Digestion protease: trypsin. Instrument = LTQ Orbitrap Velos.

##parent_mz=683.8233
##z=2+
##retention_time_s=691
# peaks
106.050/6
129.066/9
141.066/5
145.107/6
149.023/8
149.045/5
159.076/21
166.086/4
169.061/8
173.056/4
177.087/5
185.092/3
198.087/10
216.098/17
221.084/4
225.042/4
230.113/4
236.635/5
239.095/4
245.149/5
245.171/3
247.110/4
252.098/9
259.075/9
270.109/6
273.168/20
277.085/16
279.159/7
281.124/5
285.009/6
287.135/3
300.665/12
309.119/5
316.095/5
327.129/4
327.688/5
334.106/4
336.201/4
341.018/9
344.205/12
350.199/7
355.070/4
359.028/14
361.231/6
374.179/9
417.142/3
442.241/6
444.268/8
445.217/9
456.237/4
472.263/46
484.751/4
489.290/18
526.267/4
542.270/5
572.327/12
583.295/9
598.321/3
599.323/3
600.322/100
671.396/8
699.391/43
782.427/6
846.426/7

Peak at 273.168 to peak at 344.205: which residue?
The spacing comes out at 71.037. That corresponds to alanine (A), residue mass 71.037.

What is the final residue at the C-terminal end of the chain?
Residue: serine (S).

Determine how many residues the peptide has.
12 amino acid residues.

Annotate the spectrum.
[(600.322, "b4"), (472.263, "b3"), (699.391, "b5"), (159.076, "y2-H2O"), (273.168, "b1"), (216.098, "y3-H2O"), (277.085, "M(+15.99)E internal"), (572.327, "a4"), (344.205, "b2"), (259.075, "M(+15.99)E-H2O internal"), (129.066, "GA internal"), (583.295, "b4-NH3"), (671.396, "a5"), (444.268, "a3"), (846.426, "b6"), (106.050, "y1"), (782.427, "b6-CH4SO"), (177.087, "y2"), (316.095, "M(+15.99)EG-H2O internal"), (334.106, "M(+15.99)EG internal"), (230.113, "TGA internal"), (247.110, "VM(+15.99) internal"), (245.171, "a1"), (287.135, "GTGA internal")]

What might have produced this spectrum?
(+144.10)-QAQQVM(+15.99)EGTGAS
Estimated probability: 0.99

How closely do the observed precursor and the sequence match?
The calculated m/z equals 683.8231; accordingly, the error equals +0.3 ppm.

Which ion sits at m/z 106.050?
Ion: y1. m/z: 106.050. Corresponds to the last residue (S), charge 1+.

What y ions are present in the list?
y1 and y2.